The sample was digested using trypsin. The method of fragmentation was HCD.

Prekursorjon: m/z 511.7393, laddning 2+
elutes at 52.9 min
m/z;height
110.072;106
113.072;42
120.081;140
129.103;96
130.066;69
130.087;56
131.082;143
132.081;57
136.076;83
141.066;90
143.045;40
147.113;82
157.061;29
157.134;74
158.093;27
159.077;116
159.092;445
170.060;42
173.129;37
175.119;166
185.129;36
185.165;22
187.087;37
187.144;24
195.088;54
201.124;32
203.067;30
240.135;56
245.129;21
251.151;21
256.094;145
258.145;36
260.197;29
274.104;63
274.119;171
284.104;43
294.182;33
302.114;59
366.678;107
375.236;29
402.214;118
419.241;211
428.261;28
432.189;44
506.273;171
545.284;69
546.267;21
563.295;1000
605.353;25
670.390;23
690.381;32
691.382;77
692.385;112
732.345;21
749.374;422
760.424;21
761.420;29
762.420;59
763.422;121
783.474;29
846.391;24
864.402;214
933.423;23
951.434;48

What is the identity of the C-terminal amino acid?
R, that is, arginine.

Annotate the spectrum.
* 175.119 = y(1) +R
* 419.241 = y(3) +PF
* 506.273 = y(4) +S
* 563.295 = y(5) +G
* 749.374 = y(6) +W
* 864.402 = y(7) +D
* 951.434 = y(8) +S
* 159.077 = b(2) +AS
* 274.104 = b(3) +D
* 158.093 = y(1)-NH3
* 402.214 = y(3)-NH3
* 245.129 = y(4)-NH3(2+)
* 545.284 = y(5)-H2O
* 546.267 = y(5)-NH3
* 732.345 = y(6)-NH3
* 366.678 = y(6)-NH3(2+)
* 846.391 = y(7)-H2O
* 933.423 = y(8)-H2O
* 141.066 = b(2)-H2O
* 256.094 = b(3)-H2O
* 131.082 = a(2)
* 203.067 = SD internal
* 274.119 = DW-CO internal
* 302.114 = DW internal
* 120.081 = imm(F)
* 159.092 = imm(W)

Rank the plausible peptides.
ASDWGSPFR
How sure: very high

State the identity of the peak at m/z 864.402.
The peak at m/z 864.402 is assigned to y(7), which represents the last 7 residues (DWGSPFR), charge 1+.

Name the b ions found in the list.
b2 and b3.

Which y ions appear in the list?
y1, y3, y4, y5, y6, y7 and y8.